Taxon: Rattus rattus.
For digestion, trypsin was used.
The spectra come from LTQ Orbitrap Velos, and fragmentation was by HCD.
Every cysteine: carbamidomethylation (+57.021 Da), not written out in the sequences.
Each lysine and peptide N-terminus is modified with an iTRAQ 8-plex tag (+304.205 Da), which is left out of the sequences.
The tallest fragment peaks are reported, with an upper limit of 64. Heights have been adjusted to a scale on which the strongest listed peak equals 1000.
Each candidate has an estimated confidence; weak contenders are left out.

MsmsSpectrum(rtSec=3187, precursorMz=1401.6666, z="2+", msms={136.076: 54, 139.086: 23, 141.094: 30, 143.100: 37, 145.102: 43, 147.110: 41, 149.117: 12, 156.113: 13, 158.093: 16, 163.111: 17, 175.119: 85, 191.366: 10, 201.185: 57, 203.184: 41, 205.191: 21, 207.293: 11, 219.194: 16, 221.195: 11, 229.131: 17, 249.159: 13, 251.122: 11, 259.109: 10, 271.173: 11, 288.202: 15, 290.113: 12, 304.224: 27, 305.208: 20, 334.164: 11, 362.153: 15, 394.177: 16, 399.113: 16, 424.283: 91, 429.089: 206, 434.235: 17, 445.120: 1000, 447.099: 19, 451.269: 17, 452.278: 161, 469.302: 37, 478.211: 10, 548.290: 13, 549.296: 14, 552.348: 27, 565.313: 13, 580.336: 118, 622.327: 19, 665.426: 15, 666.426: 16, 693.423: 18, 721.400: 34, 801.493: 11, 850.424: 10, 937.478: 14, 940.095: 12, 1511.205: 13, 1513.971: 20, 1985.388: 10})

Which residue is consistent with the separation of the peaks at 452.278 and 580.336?
The gap equals 128.058 and corresponds to glutamine (Q), which has a residue mass of 128.059.

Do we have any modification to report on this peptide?
Yes, it has oxidation on M11.

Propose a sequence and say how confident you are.
FQLEDDGEFYM(ox)IGSEVGNYLR (99%)

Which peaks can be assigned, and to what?
452.278  b1
580.336  b2
424.283  a1
175.119  y1
136.076  imm Y
721.400  y6
552.348  a2
305.208  whole tag
622.327  y5
693.423  b3
434.235  y3-NH3
451.269  y3
158.093  y1-NH3
288.202  y2
665.426  a3
937.478  b5
548.290  y4-NH3
565.313  y4
271.173  y2-NH3
850.424  y7

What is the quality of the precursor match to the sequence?
Compared with the calculated m/z (1401.6653), the error amounts to +0.9 ppm.

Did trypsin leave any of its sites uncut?
Missed sites: 0.